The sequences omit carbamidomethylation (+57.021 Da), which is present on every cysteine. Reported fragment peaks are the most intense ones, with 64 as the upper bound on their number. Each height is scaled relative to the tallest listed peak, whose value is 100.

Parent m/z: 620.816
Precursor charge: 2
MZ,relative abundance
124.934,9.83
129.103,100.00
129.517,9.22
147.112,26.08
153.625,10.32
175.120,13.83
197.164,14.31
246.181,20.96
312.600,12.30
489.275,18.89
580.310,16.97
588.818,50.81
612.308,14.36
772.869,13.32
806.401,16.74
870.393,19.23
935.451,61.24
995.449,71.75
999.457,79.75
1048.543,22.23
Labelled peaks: 147.112 -> y1 +K | 246.181 -> y2 +V | 489.275 -> y5 +GGE | 870.393 -> y8 +AM[+15.9949]Y | 999.457 -> y9 +E | 995.449 -> b9 | 129.103 -> y1-H2O | 806.401 -> y8-CH4SO | 935.451 -> y9-CH4SO | 588.818 -> prec-CH4SO^2 | 612.308 -> prec-NH3^2
Match: KIEAM[+15.9949]YGGEVK (confidence 0.99)
Molecular formula: C54H89N13O18S; Calculated mass: 1239.6169 Da; Intensity explained: 80%; Bond coverage: 5 of 10; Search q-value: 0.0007; From protein: ribose-5-phosphate isomerase (LOC113508342, A0A7E5X385); Organism: Trichoplusia ni; Order not fixed by the main ion series: K1-I2, A4-Y6, G7-E9

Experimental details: The study covers Spodoptera frugiperda and Trichoplusia ni. Proteins were digested with trypsin. Charge deconvolution was applied to those fragments whose charge was readable.